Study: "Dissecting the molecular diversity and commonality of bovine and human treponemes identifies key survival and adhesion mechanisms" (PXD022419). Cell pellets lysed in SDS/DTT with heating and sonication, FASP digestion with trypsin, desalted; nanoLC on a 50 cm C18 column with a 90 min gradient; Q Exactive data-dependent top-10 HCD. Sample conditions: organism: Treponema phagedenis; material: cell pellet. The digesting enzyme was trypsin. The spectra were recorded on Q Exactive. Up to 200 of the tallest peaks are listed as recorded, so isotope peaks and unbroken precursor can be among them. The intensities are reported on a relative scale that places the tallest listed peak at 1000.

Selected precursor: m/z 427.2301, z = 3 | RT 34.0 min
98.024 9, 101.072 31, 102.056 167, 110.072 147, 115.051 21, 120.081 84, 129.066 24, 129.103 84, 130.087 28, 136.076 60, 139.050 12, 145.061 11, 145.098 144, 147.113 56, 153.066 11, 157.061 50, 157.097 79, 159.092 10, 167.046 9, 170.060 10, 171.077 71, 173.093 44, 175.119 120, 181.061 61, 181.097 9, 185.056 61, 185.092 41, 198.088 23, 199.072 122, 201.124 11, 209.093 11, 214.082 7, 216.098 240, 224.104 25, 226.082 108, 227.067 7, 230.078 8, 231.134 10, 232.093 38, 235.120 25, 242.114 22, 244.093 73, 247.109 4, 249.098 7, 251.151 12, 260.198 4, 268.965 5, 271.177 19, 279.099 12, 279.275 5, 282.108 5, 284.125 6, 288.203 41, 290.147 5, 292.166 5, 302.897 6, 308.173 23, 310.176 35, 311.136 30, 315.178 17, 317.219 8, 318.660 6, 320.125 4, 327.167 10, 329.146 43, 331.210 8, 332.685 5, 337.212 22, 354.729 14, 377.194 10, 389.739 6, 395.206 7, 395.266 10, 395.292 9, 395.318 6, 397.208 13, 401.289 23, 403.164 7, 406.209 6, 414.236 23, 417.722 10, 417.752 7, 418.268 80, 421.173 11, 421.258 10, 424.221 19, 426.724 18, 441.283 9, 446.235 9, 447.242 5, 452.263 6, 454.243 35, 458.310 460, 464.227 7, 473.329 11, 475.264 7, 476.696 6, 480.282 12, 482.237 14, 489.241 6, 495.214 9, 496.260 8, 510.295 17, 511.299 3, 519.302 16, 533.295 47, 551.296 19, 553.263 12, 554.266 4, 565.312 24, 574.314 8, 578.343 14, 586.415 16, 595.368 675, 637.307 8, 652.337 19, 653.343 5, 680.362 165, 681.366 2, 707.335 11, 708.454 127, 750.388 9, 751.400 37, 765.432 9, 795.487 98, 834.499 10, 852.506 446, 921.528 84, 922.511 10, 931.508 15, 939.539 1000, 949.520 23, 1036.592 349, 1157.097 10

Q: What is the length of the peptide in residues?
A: Residues: 12.

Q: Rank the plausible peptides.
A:
1. NEPSGSLHGILR	0.99

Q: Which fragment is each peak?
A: {"102.06": "E immonium", "110.07": "H immonium", "145.06": "int(SG)", "157.10": "int(PS-CO)", "175.12": "y1+", "185.09": "int(PS)", "201.12": "int(SL)", "214.08": "int(SGS-H2O)", "216.10": "a2+", "224.10": "int(PSG-H2O)", "226.08": "b2-H2O+", "227.07": "b2-NH3+", "232.09": "int(SGS)", "242.11": "int(PSG)", "244.09": "b2+", "251.15": "int(LH)", "271.18": "y2-NH3+", "288.20": "y2+", "308.17": "int(LHG)", "329.15": "int(PSGS)", "354.73": "y6++", "395.21": "int(GSLH)", "401.29": "y3+", "417.75": "y8-H2O++", "421.26": "int(LHGI)", "441.28": "y4-NH3+", "458.31": "y4+", "574.31": "y11-H2O++", "578.34": "y5-NH3+", "595.37": "y5+", "708.45": "y6+", "795.49": "y7+", "834.50": "y8-H2O+", "852.51": "y8+", "921.53": "y9-H2O+", "922.51": "y9-NH3+", "939.54": "y9+", "1036.59": "y10+"}
Apparently also in the isolation window: TAFDTGIK, 2+, precursor 426.73. Ions: y1+ 147.11, b2+ 173.09, y2+ 260.20, y3+ 317.22, y4+ 418.27, y5+ 533.30, y6+ 680.36, y7+ 751.40